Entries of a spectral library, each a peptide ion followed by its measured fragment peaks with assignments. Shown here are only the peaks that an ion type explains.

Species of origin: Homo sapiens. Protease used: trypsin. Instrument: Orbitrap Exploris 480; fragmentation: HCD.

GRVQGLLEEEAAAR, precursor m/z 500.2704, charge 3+
158.093: 10 (y1-NH3)
175.119: 58 (y1)
229.129: 15 (y2-NH3)
246.156: 25 (y2)
317.193: 34 (y3)
388.230: 69 (y4)
498.278: 51 (b5)
517.272: 74 (y5)
583.369: 56 (a6)
611.361: 100 (b6)
628.300: 14 (y6-H2O)
646.313: 85 (y6)
696.449: 37 (a7)
724.446: 50 (b7)
775.356: 67 (y7)
825.492: 12 (a8)
853.489: 33 (b8)
888.437: 20 (y8)
982.529: 10 (b9)
ID confidence: high, 99%

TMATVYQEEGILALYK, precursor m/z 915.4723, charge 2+
129.103: 62 (y1-H2O)
130.086: 15 (y1-NH3)
136.076: 48 (immonium Y)
147.113: 34 (y1)
173.092: 17 (int AT)
173.128: 23 (int TV-CO)
183.114: 12 (int TV-H2O)
201.124: 15 (int TV)
205.101: 82 (a2)
233.096: 93 (b2)
286.121: 22 (b3-H2O)
292.130: 14 (int YQ)
304.133: 55 (b3)
310.177: 36 (y2)
387.169: 79 (b4-H2O)
405.181: 28 (b4)
423.260: 22 (y3)
486.237: 28 (b5-H2O)
494.298: 40 (y4)
607.381: 44 (y5)
906.539: 28 (y8)
1035.570: 47 (y9)
1146.599: 28 (y10-NH3)
1163.627: 42 (y10)
1326.697: 100 (y11)
1425.762: 25 (y12)
1526.807: 15 (y13)
1597.845: 14 (y14)
ID confidence: high, 99%

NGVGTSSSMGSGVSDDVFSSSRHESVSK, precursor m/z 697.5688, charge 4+
120.081: 23 (immonium F)
129.102: 90 (y1-H2O)
130.086: 19 (y1-NH3)
147.113: 28 (y1)
172.071: 37 (b2)
234.144: 14 (y2)
271.139: 39 (b3)
625.809: 18 (y11^2+)
654.802: 18 (y26^4+)
732.857: 21 (y13^2+)
790.368: 19 (y14^2+)
833.884: 100 (y15^2+)
883.417: 15 (y16^2+)
883.918: 20 (y16^2+ M+1)
911.472: 19 (y8-H2O)
911.938: 41 (y17^2+)
955.449: 21 (y18^2+)
974.953: 22 (y19-H2O^2+)
983.957: 57 (y19^2+)
1049.472: 14 (y20^2+)
1103.545: 19 (y10)
1250.616: 15 (y11)
ID confidence: high, 99%